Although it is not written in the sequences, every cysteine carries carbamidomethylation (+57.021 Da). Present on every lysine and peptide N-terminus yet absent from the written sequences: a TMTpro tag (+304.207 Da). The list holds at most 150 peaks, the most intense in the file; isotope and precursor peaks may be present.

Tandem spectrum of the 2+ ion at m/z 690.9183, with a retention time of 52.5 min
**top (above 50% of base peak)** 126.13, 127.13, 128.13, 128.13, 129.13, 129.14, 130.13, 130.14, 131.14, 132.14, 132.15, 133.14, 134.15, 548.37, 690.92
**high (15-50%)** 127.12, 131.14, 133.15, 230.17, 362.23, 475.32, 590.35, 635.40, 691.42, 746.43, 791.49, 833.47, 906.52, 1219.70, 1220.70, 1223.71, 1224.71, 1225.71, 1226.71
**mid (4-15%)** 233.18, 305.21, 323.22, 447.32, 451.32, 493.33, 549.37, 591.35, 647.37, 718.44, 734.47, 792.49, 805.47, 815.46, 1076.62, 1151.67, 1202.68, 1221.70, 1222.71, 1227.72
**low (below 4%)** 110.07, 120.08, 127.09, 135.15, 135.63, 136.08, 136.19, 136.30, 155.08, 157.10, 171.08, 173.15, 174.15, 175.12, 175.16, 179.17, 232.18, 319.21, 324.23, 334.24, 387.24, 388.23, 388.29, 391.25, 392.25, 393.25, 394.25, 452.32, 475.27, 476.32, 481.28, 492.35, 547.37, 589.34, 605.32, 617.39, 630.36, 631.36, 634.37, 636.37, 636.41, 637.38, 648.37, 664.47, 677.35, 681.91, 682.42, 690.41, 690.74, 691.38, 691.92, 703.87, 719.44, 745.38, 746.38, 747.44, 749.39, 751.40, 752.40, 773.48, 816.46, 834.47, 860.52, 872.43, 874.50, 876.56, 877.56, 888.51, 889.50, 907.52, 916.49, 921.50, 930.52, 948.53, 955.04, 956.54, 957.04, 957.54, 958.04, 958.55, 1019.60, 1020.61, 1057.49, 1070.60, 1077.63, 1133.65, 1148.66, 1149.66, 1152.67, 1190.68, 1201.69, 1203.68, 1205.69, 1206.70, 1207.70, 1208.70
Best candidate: GIN(+0.98)GVSPK
Confidence: confident, 99%
Modified residues: deamidation on N3 | Molecular formula: C49[13C]14H107N11[15N]4O18 | Calculated monoisotopic mass: 1379.8270 Da | From protein: Large ribosomal subunit protein uL30 (RPL7, P18124) | Precursor neutral mass: 1379.822 Da | Order not fixed by the main ion series: none
Matched peaks: 126.13 = reporter ion, 127.12 = reporter ion, 127.13 = reporter ion, 128.13 = reporter ion, 128.13 = reporter ion, 129.13 = reporter ion, 129.14 = reporter ion, 130.13 = reporter ion, 130.14 = reporter ion, 131.14 = reporter ion, 131.14 = reporter ion, 132.14 = reporter ion, 132.15 = reporter ion, 133.14 = reporter ion, 133.15 = reporter ion, 134.15 = reporter ion, 135.15 = reporter ion, 157.10 = internal GV, 305.21 = intact tag, 334.24 = a1, 362.23 = b1, 447.32 = a2, 451.32 = y1, 452.32 = y1 M+1, 475.32 = b2, 476.32 = b2 M+1, 548.37 = y2, 549.37 = y2 M+1, 590.35 = b3, 591.35 = b3 M+1, 617.39 = y3-H2O, 635.40 = y3, 636.41 = y3 M+1, 647.37 = b4, 648.37 = b4 M+1, 681.91 = parent-H2O^2, 682.42 = parent-H2O^2 M+1, 690.92 = parent^2, 691.42 = parent^2 M+1, 691.92 = parent^2 M+2, 718.44 = a5, 719.44 = a5 M+1, 734.47 = y4, 746.43 = b5, 747.44 = b5 M+1, 773.48 = y5-H2O, 791.49 = y5, 792.49 = y5 M+1, 805.47 = a6, 815.46 = b6-H2O, 816.46 = b6-H2O M+1, 833.47 = b6, 834.47 = b6 M+1, 888.51 = y6-H2O, 889.50 = y6-NH3, 906.52 = y6, 907.52 = y6 M+1, 930.52 = b7, 1019.60 = y7, 1020.61 = y7 M+1

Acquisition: The specimen is from Homo sapiens. The sample was digested using trypsin. Peptides were fragmented with HCD and the spectra were recorded on Orbitrap Exploris 480.